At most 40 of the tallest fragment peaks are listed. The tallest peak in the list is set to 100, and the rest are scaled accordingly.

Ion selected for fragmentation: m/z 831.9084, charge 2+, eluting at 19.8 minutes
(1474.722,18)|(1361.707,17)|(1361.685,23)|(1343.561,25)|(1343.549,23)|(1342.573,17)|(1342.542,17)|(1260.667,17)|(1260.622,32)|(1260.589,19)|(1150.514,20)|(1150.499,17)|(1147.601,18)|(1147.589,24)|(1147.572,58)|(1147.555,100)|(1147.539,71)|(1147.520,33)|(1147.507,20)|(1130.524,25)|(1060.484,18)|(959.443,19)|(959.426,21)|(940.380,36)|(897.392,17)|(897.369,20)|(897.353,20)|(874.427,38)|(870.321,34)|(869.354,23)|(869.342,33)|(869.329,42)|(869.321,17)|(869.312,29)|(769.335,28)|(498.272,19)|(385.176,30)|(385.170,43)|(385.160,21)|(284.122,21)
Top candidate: DSVTISWTRQNGEAV (0.90)
Modifications: none
Elemental formula: C70H111N21O26
Precursor mass error: +0.8 ppm
Share of listed intensity explained: 25%
Bond coverage: 4 of 14
From protein: Immunoglobulin heavy constant mu (IGHM, P01871)
Protein's organism: Homo sapiens
Precursor neutral mass: 1661.802 Da
Stretches of unproven order: D1-V3, S6-W7, T8-V15
Interpreted peaks: y8 = 874.427; y10 = 1147.555; y11 = 1260.622; y12 = 1361.685; y10-NH3 = 1130.524; b3-H2O = 284.122; b4-H2O = 385.170

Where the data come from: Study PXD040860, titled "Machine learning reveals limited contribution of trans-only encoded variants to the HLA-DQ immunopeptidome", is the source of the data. Origin (species): Homo sapiens. The sample: run type: fraction series; strain: IHW09072; material: HLA-homozygous B lymphoblastoid cells; medium: RPMI with 15% fetal bovine serum and sodium pyruvate; extract: HLA-DQ-bound peptides (SPVL3 antibody affinity eluate); fraction: RP-HPLC fraction 21. Protease digestion: not performed. Acquisition was done on TripleTOF 5600.